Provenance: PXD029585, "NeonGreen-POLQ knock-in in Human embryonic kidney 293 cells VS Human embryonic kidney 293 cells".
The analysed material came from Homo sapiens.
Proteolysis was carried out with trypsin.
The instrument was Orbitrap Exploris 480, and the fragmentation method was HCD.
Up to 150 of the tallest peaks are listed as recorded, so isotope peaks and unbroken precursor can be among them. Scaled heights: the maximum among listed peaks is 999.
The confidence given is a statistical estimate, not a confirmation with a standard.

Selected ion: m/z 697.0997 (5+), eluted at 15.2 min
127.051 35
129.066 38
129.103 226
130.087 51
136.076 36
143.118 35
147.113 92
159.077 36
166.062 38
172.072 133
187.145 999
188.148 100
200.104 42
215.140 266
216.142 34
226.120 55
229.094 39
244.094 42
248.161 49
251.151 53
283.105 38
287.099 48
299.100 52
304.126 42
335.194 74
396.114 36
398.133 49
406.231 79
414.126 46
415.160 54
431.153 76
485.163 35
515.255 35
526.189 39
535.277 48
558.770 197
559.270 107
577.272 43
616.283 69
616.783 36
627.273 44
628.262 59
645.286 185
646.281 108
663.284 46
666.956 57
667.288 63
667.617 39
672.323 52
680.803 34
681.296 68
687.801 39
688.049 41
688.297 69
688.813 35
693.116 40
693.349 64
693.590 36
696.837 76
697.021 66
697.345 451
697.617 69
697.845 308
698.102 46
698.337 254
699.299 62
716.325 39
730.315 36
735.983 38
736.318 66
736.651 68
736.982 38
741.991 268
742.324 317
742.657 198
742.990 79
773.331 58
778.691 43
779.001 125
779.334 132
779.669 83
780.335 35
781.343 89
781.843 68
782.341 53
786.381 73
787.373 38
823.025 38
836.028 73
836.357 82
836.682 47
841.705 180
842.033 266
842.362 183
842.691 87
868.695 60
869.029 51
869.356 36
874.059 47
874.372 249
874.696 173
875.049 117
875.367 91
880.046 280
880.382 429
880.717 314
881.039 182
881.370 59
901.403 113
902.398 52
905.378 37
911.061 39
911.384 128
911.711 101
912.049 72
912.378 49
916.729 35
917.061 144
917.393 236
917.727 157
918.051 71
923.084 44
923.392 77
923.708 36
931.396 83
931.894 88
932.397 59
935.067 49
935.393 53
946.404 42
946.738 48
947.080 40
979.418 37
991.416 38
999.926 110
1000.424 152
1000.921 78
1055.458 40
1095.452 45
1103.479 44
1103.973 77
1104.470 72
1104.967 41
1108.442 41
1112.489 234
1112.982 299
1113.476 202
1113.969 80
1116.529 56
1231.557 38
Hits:
1. TLNGGSDAQDGNQPQHNGESNEDSKDNHEASTK: 0.99
Elemental formula: C135H209N47O62 | Intensity explained: 60% | Source protein: PC4 and SFRS1-interacting protein (PSIP1, O75475) | Protein positions: 477-509 | Protein's organism: Homo sapiens | Precursor neutral mass: 3480.462 Da
Labelled peaks: 129.10 y1-H2O, 130.09 y1-NH3, 147.11 y1, 159.08 int(AS), 172.07 int(NG), 187.15 a2, 188.15 a2 M+1, 200.10 int(AQ), 215.14 b2, 216.14 b2 M+1, 226.12 int(QP), 229.09 int(NGG), 244.09 int(QD), 248.16 y2, 287.10 int(DGN), 335.19 y3, 406.23 y4, 415.16 int(QDGN), 515.26 y9 2+, 535.28 y5, 558.77 y10 2+, 559.27 y10 2+ M+1, 616.28 y11 2+, 616.78 y11 2+ M+1, 627.27 b7-H2O, 628.26 b7-NH3, 645.29 b7, 663.28 int(PQHNGE), 666.96 y18 3+, 667.29 y18 3+ M+1, 667.62 y18 3+ M+2, 680.80 y12 2+, 699.30 b8-NH3, 716.33 b8, 741.99 y20 3+, 742.32 y20 3+ M+1, 742.66 y20 3+ M+2, 742.99 y20 3+ M+3, 781.34 y14 2+, 781.84 y14 2+ M+1, 782.34 y14 2+ M+2, 786.38 y7, 841.71 y23 3+, 842.03 y23 3+ M+1, 842.36 y23 3+ M+2, 842.69 y23 3+ M+3, 874.37 y16 2+, 880.05 y24 3+, 880.38 y24 3+ M+1, 880.72 y24 3+ M+2, 901.40 y8, 931.40 y17 2+, 931.89 y17 2+ M+1, 932.40 y17 2+ M+2, 946.40 y26 3+, 946.74 y26 3+ M+1, 947.08 y26 3+ M+2, 991.42 y18-NH3 2+, 999.93 y18 2+, 1000.42 y18 2+ M+1, 1000.92 y18 2+ M+2, 1103.48 y20-H2O 2+, 1103.97 y20-NH3 2+, 1104.47 y20-NH3 2+ M+1, 1104.97 y20-NH3 2+ M+2, 1112.49 y20 2+, 1112.98 y20 2+ M+1, 1113.48 y20 2+ M+2, 1113.97 y20 2+ M+3, 1116.53 y10, 1231.56 y11